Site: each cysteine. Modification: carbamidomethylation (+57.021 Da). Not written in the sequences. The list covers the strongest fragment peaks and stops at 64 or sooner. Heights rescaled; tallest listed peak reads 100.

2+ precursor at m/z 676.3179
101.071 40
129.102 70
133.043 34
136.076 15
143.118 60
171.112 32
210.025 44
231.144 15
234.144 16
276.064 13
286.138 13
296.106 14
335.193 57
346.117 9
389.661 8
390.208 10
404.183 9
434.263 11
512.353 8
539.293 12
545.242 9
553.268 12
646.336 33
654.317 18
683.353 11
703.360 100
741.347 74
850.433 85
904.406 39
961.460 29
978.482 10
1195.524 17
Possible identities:
- GVGCQFGPDVTSK	firm
Modified residues: only the fixed ones | Bonds covered: 8 of 12 | Protein's organism: Caenorhabditis elegans | Order taken from the database: G1-V2, G3-C4, P8-D9, S12-K13
Fragment annotation:
101.071 40 imm. Q
129.102 70 a2
133.043 34 imm. C(cam)
136.076 15 n/a
143.118 60 n/a
171.112 32 n/a
210.025 44 n/a
231.144 15 n/a
234.144 16 y2
276.064 13 n/a
286.138 13 n/a
296.106 14 n/a
335.193 57 y3
346.117 9 internal GCQ
389.661 8 n/a
390.208 10 n/a
404.183 9 n/a
434.263 11 y4
512.353 8 n/a
539.293 12 n/a
545.242 9 n/a
553.268 12 n/a
646.336 33 y6
654.317 18 n/a
683.353 11 n/a
703.360 100 y7
741.347 74 n/a
850.433 85 y8
904.406 39 n/a
961.460 29 y9-NH3
978.482 10 y9
1195.524 17 y11
Likely also present: GLDCYSTYTNR/2 at m/z 675.29, with 171.112 = b2, 286.138 = b3, 390.208 = y3, 553.268 = y4, 654.317 = y5, 741.347 = y6

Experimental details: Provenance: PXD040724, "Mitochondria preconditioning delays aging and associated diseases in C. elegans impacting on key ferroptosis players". The sample under study is from Caenorhabditis elegans. The sample: material: whole worms; extract: tryptic digest of worm lysate. The peptides come from proteins digested with trypsin. Acquisition was done on Q Exactive.